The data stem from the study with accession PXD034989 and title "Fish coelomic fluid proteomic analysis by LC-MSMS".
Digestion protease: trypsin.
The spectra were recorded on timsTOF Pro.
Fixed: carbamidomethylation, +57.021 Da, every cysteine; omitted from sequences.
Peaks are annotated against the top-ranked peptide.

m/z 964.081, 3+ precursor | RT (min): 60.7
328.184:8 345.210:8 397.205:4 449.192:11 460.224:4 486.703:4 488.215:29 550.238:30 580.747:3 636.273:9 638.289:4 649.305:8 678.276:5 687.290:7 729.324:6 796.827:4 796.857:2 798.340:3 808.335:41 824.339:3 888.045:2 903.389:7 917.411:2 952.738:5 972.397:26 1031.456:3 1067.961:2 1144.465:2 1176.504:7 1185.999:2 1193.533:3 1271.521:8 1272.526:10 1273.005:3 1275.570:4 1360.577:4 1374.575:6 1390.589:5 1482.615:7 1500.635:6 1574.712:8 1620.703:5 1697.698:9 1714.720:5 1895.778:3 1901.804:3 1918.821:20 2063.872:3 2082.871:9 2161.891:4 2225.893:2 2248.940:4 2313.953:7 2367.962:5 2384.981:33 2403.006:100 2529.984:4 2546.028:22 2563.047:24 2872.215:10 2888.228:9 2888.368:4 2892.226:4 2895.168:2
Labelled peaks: 449.192 (y3), 550.238 (y4), 649.305 (y5), 972.397 (y7), 486.703 (y7 2+), 1271.521 (y10), 636.273 (y10 2+), 1500.635 (y12), 808.335 (y13 2+), 1714.720 (y14), 2161.891 (y18), 2248.940 (y19), 2403.006 (y21), 2563.047 (y22), 328.184 (b3), 488.215 (b4), 729.324 (b7), 917.411 (b9), 1176.504 (b11), 1275.570 (b12), 1390.589 (b13), 1918.821 (b18), 678.276 (y11-NH3 2+), 1482.615 (y12-H2O), 1697.698 (y14-NH3), 1144.465 (y20-H2O 2+), 2384.981 (y21-H2O), 2546.028 (y22-NH3), 1273.005 (y22-H2O 2+), 798.340 (b8-H2O), 1901.804 (b18-NH3), 2063.872 (b19-H2O), 460.224 (a4), 1272.526 (y10 isotope)
Assignment: DVLCPGSSTCVVDQTNNAYCVTCNR
Match confidence: secure
Modifications: only the fixed ones
Bond coverage: 13 of 24
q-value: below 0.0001
Residues whose order the peaks leave open: D1-L3, P5-G6, S8-T9, C10-V11, Q14-T15, N16-A18, Y19-C20, C23-R25